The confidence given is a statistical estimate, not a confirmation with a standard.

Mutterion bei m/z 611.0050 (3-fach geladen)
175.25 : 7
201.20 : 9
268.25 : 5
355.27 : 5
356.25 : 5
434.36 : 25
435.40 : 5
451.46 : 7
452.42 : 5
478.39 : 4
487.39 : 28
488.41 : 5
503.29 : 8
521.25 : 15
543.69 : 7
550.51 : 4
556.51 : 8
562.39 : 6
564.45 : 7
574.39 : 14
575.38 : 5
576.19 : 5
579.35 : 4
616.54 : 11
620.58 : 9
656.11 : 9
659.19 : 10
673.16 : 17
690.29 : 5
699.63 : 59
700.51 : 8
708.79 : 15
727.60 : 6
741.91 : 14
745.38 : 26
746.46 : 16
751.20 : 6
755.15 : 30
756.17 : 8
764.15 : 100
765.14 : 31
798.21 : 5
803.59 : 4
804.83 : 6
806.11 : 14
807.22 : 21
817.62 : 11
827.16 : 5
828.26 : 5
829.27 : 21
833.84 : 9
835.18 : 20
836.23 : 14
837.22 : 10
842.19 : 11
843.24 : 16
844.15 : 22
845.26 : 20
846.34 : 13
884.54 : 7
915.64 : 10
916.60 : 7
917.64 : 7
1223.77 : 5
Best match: [iTRAQ8plex]-ESAPGALREEALQR (prob. 99%)
Calculated mass: 1829.9902 Da
Mass error: +1.6 ppm
Cleavages seen: 10 of 13
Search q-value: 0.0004
From protein: Glutathione hydrolase 7 (Ggt7, Q99MZ4)
Position in protein: 207-220
Neutral mass: 1829.993 Da
Residues the ladder does not order: P4-A6, L12-Q13
Interpreted peaks: 699.63: y13++ | 487.39: y4 | 745.38: y6 | 434.36: b1 | 829.27: b13++ | 673.16: b10++ | 708.79: b11++ | 521.25: b2 | 574.39: b3-H2O | 616.54: y5 | 817.62: b6 | 656.11: y12++ | 620.58: y11++ | 503.29: b2-H2O | 451.46: y7++ | 564.45: a3 | 884.54: y7-NH3 | 175.25: y1 | 727.60: y6-H2O | 435.40: b1 iso1 | 575.38: b3-H2O iso1 | 488.41: y4 iso1

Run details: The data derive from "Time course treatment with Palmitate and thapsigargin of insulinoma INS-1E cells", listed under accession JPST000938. The sample under study is from Rattus rattus. Conditions of this sample: material: INS-1E insulinoma cells; strain: INS-1E. The peptides come from proteins digested with trypsin. MS/MS on LTQ Orbitrap Velos, fragmentation by CID. Fragment m/z values are accurate only to about 0.5.